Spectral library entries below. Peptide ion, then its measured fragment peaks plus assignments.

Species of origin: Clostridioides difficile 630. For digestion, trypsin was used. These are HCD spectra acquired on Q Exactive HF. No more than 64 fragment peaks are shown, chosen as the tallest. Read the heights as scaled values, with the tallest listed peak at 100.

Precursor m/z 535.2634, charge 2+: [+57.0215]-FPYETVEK
102.055:2% (imm. E),
117.058:2%,
120.081:9% (imm. F),
129.102:10% (y1-H2O),
130.065:2%,
130.087:7% (y1-NH3),
132.081:33%,
136.076:6% (imm. Y),
147.113:10% (y1),
149.045:2%,
167.056:1%,
173.128:1% (int TV-CO),
177.102:100% (a1),
201.123:1% (int TV),
210.448:3%,
211.107:1%,
221.085:3%,
223.083:1%,
225.043:3%,
229.136:6%,
233.128:7% (int PY-CO),
233.166:1%,
239.096:3%,
240.134:3%,
241.092:2%,
257.129:3%,
258.145:6% (y2-H2O),
261.124:6% (int PY),
274.155:3% (a2),
276.156:5% (y2),
293.114:2% (int YE),
301.061:2%,
330.167:2% (int ETV),
375.225:4% (y3),
376.150:3% (int YET-H2O),
390.165:9% (int PYE),
394.163:4% (int YET),
433.219:9% (y7 2+),
439.219:38%,
473.203:6%,
475.220:1%,
476.274:9% (y4),
491.215:8% (int PYET),
562.288:2%,
572.271:5%,
587.304:2% (y5-H2O),
590.286:2% (int PYETV),
605.313:9% (y5),
677.295:3% (b5-H2O),
701.312:1%,
719.330:3%,
768.377:21% (y6),
780.378:4%,
847.418:2% (y7-H2O),
865.431:31% (y7)
Confidence: fairly high